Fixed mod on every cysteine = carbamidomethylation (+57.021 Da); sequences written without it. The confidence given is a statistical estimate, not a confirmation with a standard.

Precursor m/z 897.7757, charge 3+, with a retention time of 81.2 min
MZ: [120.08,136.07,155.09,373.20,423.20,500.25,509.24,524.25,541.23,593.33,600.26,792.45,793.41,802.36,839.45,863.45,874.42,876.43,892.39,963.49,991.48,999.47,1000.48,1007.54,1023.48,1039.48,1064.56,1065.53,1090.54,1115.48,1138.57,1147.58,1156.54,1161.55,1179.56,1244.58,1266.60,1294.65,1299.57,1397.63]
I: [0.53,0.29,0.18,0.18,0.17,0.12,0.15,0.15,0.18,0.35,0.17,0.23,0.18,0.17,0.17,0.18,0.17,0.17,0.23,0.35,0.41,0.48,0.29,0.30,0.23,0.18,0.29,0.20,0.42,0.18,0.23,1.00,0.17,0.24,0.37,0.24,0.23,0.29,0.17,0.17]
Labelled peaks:
  593.33 y5
  863.45 y8 +AAQ
  1179.56 y12
  991.48 b9
  1090.54 b10 +V
  1147.58 b11 +G
  1294.65 b12 +F
  524.25 y11-NH3^2
  1161.55 y12-H2O
  874.42 b8-H2O
  963.49 a9
  423.20 internal GFFA
  120.08 F immonium
  136.07 Y immonium
Candidate sequences:
- YIGERDASVVGFFADGGSAAQGEFLK 0.90
Modified residues: none | Theoretical neutral mass: 2690.2976 Da | Error: +2.8 ppm | Matched intensity: 47% | Backbone bonds with an ion: 7 of 25 | Order taken from the database: Y1-V9, F13-A14, D15-S18, A19-Q21, G22-K26

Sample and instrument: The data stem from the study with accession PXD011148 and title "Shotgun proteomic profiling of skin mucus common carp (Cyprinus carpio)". Sampled organism(s): Cyprinus carpio. The study examines how common carp skin mucus proteins change after exposure to the ciliate parasite Ichthyophthirius multifiliis. Fish were exposed by cohabitation with naturally infected gourami, and their skin mucus was sampled at 1 and 9 days post-exposure, alongside non-exposed controls (3 fish per group). Experimental condition: material: skin mucus; treatment: non-exposed control; group: non-exposed control. The enzyme used for digestion was trypsin. The spectra were recorded on TripleTOF 5600.